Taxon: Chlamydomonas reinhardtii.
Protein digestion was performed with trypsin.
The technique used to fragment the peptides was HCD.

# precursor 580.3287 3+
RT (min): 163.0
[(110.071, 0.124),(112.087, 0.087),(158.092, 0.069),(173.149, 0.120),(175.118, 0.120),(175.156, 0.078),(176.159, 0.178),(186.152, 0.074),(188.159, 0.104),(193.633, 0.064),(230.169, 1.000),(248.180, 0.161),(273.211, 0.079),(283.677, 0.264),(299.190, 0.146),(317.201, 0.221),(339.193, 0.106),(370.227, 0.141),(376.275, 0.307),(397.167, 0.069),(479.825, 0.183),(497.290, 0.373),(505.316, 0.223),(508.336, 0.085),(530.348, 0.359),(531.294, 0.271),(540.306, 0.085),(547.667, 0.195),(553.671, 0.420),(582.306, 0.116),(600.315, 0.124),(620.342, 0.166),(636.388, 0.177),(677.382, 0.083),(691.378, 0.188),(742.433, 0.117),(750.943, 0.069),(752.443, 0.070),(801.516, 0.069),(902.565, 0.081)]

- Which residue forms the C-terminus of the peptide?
  K = lysine.

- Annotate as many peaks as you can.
  376.275 -> y(1) +K(tmt) | 479.825 -> y(4)++ +PQK(tmt) | 530.348 -> y(5)++ +T | 636.388 -> y(7)++ +PD | 397.167 -> b(1) +(tmt)-S(ph) | 370.227 -> b(2)-H3PO4 | 582.306 -> b(4)-H3PO4 | 547.667 -> precursor-H3PO4+++ | 230.169 -> whole tag

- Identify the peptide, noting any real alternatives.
  (tmt)-S(ph)APDTPQK(tmt)K(tmt) [very strong]

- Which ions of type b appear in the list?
  b1.

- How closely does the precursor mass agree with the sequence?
  The calculated value is m/z 580.3284, and the resulting error is +0.5 ppm.

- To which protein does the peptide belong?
  Uncharacterized protein (CHLRE_09g389150v5, A0A2K3DDM6), residues 657 to 665.